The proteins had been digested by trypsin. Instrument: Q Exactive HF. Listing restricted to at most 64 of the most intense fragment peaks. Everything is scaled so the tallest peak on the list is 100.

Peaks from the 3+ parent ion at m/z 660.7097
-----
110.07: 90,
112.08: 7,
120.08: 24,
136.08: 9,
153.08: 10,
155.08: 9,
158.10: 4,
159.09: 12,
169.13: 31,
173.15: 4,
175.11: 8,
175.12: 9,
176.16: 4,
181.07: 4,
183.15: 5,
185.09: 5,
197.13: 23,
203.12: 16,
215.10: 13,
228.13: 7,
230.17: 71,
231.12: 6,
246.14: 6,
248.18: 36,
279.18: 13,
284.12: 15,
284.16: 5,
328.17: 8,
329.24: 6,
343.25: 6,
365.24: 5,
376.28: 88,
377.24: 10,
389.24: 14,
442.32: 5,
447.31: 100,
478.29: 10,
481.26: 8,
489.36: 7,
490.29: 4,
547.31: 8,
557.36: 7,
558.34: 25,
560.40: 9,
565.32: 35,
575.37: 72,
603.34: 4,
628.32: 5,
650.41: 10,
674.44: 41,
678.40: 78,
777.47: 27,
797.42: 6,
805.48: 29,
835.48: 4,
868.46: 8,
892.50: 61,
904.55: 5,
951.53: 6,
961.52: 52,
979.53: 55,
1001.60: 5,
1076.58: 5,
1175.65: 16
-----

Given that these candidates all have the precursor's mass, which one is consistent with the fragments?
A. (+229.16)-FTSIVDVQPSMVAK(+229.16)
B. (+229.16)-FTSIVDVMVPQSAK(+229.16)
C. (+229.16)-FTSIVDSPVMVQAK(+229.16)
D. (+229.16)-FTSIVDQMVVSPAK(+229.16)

Result: C, (+229.16)-FTSIVDSPVMVQAK(+229.16).

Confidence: 0.99
Annotated peaks: {"120.08": "imm. F", "169.13": "internal PV-CO", "185.09": "internal SP", "197.13": "internal PV", "203.12": "internal VM-CO", "215.10": "internal VD", "228.13": "internal VQ", "230.17": "cleaved tag", "231.12": "internal VM", "284.16": "internal SPV", "328.17": "internal PVM", "376.28": "y1", "377.24": "b1", "447.31": "y2", "478.29": "b2", "547.31": "b3-H2O", "557.36": "y3-H2O", "558.34": "y3-NH3", "565.32": "b3", "575.37": "y3", "650.41": "a4", "674.44": "y4", "678.40": "b4", "777.47": "b5", "805.48": "y5", "892.50": "b6", "904.55": "y6", "951.53": "a7", "961.52": "b7-H2O", "979.53": "b7", "1001.60": "y7", "1076.58": "b8", "1175.65": "b9"}